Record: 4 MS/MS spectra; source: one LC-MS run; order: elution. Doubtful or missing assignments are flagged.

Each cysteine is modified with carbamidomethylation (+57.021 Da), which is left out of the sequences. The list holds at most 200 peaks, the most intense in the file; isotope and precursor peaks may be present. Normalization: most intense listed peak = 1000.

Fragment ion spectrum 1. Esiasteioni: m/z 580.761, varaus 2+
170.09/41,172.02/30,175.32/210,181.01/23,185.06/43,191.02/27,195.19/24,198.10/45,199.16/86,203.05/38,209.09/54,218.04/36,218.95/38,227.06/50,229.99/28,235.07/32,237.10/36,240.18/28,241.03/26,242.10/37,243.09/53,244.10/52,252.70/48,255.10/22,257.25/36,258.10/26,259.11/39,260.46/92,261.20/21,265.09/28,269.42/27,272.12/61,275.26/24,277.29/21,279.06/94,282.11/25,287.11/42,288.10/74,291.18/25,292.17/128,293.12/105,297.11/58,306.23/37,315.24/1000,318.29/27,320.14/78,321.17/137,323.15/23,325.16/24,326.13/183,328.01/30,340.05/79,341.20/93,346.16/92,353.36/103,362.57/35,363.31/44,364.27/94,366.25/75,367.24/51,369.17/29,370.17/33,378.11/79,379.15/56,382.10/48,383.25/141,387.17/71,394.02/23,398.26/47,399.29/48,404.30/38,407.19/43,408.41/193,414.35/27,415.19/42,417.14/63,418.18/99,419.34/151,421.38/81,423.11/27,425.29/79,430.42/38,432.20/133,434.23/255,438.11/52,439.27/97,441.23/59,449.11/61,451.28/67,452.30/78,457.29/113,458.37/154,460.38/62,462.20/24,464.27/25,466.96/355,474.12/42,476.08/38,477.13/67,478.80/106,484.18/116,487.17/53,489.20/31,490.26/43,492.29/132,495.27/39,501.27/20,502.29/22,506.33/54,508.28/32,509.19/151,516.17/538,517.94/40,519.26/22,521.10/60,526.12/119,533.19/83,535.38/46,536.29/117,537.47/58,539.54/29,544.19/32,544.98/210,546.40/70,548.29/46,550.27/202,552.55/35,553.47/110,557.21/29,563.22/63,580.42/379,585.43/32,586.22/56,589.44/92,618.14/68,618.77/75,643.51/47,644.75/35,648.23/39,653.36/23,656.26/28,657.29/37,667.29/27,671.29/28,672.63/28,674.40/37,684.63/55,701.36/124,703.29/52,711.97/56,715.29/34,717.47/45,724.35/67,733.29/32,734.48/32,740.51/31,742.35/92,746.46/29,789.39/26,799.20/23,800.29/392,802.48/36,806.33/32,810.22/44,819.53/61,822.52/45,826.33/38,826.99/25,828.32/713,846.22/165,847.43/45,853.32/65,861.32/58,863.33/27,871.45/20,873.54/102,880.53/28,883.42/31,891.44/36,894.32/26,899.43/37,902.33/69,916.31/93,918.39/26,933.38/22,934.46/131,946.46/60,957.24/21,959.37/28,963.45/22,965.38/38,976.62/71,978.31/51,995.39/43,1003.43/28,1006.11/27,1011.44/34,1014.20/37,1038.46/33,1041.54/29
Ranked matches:
#1 EECCGPIPAK: 40%
Peak assignments: 259.11 b2, 315.24 y3, 419.34 b3, 516.17 y9^2, 733.29 b6, 742.35 y7, 828.32 b7-18, 846.22 b7

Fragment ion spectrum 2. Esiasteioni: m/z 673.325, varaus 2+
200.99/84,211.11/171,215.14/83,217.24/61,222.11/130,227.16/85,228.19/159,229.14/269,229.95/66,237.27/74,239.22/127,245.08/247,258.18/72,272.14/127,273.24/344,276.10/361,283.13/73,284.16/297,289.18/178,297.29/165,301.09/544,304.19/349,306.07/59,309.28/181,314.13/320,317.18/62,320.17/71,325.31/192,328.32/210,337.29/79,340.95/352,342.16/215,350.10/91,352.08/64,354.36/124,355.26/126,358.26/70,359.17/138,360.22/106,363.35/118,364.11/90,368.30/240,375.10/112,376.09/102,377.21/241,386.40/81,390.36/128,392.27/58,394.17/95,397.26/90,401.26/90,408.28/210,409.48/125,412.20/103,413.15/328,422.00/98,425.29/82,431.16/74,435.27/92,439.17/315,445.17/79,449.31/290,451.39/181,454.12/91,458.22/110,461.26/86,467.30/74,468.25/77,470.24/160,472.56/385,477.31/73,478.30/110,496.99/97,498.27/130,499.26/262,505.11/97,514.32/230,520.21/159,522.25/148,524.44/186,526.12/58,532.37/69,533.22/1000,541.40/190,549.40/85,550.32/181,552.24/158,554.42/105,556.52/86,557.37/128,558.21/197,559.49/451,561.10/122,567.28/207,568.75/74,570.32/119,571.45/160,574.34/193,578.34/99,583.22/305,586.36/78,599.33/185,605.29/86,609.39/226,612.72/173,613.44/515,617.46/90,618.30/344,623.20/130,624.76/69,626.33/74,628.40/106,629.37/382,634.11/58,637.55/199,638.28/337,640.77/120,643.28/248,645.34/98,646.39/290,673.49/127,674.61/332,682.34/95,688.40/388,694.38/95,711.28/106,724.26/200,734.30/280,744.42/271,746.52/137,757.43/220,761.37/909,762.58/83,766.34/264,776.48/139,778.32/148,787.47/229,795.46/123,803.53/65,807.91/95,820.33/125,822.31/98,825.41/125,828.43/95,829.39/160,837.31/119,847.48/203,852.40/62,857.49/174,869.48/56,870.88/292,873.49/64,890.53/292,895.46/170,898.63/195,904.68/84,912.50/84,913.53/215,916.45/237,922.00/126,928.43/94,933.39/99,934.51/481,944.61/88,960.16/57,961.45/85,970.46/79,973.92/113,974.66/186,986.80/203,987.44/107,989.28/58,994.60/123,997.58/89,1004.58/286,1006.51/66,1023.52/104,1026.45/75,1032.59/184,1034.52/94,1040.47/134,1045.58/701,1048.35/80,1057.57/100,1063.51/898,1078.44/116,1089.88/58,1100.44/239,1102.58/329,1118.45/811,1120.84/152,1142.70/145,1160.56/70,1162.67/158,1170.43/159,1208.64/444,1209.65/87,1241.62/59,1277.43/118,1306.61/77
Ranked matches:
#1 HYEEVAAIEER: 95%
Mods: none; Formula: C58H88N16O21; Calculated monoisotopic mass: 1344.6310 Da; Bond coverage: 8 of 10; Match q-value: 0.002
Peak assignments: 273.24 a2, 283.13 b2-18, 301.09 b2, 304.19 y2, 412.20 b3-18, 617.46 y5, 688.40 y6, 787.47 y7, 895.46 b8-18, 913.53 b8, 916.45 y8, 1045.58 y9, 1208.64 y10, 1209.65 y10 13C

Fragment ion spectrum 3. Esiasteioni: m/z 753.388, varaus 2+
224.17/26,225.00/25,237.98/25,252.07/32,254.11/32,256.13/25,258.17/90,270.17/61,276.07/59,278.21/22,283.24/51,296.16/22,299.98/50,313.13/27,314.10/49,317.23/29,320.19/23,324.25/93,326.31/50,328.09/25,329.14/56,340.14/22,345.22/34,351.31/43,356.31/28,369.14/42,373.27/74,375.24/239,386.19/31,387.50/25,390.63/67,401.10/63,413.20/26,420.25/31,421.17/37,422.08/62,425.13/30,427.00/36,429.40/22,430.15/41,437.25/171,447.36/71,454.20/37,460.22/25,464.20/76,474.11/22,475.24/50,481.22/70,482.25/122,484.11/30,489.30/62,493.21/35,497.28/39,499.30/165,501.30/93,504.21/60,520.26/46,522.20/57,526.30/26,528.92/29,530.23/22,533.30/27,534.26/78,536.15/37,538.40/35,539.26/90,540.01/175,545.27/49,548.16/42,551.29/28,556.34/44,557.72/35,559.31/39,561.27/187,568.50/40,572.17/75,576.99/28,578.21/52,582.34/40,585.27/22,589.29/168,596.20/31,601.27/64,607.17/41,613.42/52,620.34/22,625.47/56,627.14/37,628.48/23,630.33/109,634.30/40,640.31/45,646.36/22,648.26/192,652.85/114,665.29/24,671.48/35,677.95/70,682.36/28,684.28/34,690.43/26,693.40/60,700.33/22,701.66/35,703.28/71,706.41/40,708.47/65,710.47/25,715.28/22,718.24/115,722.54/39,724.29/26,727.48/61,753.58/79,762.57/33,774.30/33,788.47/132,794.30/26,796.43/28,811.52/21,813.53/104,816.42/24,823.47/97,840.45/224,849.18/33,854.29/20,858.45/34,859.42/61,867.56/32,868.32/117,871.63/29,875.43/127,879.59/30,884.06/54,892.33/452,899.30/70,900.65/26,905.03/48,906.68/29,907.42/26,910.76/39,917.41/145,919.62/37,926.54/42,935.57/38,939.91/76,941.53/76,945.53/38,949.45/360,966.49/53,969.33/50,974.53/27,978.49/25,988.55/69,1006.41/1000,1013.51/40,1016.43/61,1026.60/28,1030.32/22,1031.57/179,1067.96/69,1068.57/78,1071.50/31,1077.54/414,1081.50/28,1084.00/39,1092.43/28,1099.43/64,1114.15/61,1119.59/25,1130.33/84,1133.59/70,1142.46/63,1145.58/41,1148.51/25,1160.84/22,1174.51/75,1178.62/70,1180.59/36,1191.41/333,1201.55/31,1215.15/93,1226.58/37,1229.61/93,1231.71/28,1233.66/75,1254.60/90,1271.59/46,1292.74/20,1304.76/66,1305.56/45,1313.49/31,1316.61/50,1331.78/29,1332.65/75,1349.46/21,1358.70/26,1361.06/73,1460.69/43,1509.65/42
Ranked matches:
#1 DVLFNEGTEQVVR: 90%
#2 SIINAGGPFSGEVEK with an M+1 precursor: 5%
Another sequence also explains some of the peaks.
Mods: none; Formula: C65H104N18O23; Calculated monoisotopic mass: 1504.7522 Da; Bond coverage: 7 of 12; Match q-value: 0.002
Peak assignments under the best match: 328.09 b3, 373.27 y3, 475.24 b4, 501.30 y4, 561.27 a5, 589.29 b5, 630.33 y5, 700.33 b6-18, 718.24 b6, 788.47 y7, 917.41 y8, 1031.57 y9, 1133.59 b10, 1178.62 y10

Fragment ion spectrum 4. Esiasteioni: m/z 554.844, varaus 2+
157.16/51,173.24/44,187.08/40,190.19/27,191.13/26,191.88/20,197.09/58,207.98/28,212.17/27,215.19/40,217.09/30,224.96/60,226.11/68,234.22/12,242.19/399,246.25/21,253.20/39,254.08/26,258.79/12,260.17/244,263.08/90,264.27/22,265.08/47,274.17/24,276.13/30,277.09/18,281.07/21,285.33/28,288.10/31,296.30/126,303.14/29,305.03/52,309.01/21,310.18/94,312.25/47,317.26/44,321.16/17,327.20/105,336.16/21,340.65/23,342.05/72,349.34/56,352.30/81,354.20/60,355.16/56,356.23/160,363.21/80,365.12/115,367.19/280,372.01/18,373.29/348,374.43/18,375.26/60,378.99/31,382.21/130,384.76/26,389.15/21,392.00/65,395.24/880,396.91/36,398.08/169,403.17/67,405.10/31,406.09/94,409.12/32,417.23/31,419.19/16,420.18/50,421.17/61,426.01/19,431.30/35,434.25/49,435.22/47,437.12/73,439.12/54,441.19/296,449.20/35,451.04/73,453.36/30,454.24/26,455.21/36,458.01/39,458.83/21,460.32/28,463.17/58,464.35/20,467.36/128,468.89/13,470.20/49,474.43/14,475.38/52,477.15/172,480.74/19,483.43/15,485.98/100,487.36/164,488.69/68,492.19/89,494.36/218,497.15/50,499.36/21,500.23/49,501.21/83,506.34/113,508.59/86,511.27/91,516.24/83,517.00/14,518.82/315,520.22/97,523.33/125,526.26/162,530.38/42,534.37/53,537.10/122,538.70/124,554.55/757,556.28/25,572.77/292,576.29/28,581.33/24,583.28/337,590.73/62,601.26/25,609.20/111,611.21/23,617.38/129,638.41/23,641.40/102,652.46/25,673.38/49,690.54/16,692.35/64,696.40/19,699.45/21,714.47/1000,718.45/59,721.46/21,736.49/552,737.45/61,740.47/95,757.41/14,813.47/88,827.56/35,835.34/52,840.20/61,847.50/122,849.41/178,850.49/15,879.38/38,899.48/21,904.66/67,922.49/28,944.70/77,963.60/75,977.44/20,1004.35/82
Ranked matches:
#1 SHLTSPILLK: 80%
Peak assignments: 197.09 a2, 242.19 y2-18, 260.17 y2, 310.18 a3, 356.23 y3-17, 373.29 y3, 374.43 y3 13C, 421.17 b4-18, 511.27 y9^2, 526.26 b5, 583.28 y5, 652.46 y6-18, 718.45 b7-18, 736.49 b7, 737.45 b7 13C, 849.41 b8, 850.49 b8 13C

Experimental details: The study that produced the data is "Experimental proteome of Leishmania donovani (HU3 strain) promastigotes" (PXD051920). Sample species: Leishmania donovani. The sample: strain: HU3; material: promastigote cells; time: mid-logarithmic growth phase; medium: RPMI with 10% fetal bovine serum and hemin. The protease here was trypsin. The mass spectrometer used for acquisition was LTQ Orbitrap Velos. Fragment masses are of low resolution, good to about 0.5 m/z.